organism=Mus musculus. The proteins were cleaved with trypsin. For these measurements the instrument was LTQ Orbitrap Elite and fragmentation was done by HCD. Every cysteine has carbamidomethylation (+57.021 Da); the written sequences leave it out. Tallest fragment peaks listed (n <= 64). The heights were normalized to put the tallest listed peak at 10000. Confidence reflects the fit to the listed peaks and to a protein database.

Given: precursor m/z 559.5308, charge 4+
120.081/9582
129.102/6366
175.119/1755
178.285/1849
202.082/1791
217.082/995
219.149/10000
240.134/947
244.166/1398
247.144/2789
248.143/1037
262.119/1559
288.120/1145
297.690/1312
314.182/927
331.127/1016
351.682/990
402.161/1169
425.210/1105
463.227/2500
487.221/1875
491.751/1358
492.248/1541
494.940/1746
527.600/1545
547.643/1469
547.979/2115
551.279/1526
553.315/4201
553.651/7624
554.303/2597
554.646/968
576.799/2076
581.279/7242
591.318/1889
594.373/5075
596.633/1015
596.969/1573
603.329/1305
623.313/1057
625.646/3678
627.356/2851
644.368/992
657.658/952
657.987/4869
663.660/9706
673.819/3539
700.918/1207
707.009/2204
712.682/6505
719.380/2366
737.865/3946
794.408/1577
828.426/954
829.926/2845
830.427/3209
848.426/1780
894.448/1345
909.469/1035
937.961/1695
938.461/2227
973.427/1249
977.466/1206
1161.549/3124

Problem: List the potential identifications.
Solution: VFNSEALKGQPSEEQKNSSR, secure, 99%

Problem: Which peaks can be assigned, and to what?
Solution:
immonium F: 120.08
y_1: 175.12
internal-NS: 202.08
internal-SE: 217.08
a_2: 219.15
b_2: 247.14
internal-FN: 262.12
internal-SEA: 288.12
internal-KGQ: 314.18
internal-NSE: 331.13
y_6-NH3 2+: 351.68
internal-NSEA: 402.16
y_4: 463.23
y_13 3+: 492.25
y_10 2+: 581.28
y_5: 591.32
y_16 3+: 596.63
y_16 3+ isotope: 596.97
y_17 3+: 625.65
y_18 3+: 663.66
y_12 2+: 673.82
y_19 3+: 712.68
y_6: 719.38
y_13 2+: 737.87
y_14 2+: 794.41
y_15 2+: 829.93
y_15 2+ isotope: 830.43
y_7: 848.43
y_16 2+: 894.45
y_17 2+: 937.96
y_17 2+ isotope: 938.46
y_8: 977.47
y_10: 1161.55

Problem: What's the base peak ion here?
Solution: The ion a_2 accounts for m/z 219.149: the first 2 residues (VF), charge 1+, minus CO.